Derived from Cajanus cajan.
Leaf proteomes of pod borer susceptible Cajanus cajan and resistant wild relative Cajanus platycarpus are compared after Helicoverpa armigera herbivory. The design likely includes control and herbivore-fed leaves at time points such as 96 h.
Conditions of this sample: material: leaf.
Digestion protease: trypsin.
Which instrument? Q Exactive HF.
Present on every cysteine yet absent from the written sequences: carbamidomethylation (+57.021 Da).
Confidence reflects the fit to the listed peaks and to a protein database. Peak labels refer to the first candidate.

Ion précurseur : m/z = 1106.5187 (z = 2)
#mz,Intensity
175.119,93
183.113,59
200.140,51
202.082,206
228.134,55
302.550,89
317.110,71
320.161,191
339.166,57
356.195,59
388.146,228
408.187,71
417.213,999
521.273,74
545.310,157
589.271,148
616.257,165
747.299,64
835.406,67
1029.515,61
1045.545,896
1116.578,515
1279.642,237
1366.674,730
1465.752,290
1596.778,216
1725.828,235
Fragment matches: {"y1": 175.119, "y5": 589.271, "y7": 835.406, "y9": 1045.545, "y10": 1116.578, "y11": 1279.642, "y12": 1366.674, "y13": 1465.752, "y14": 1596.778, "y15": 1725.828, "b2": 202.082, "b3": 317.110, "b4": 388.146, "b6": 616.257, "b7": 747.299}
Potential peptides: {"NSDAVEMVSYAPLFVNANDR": "99%"}
PTMs: none; Molecular formula: C95H146N26O33S; Precursor mass error: -1.7 ppm; Cleavages seen: 13 of 19; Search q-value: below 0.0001; Protein: non-reducing end alpha-L-arabinofuranosidase (KK1_018654, A0A151TAK5)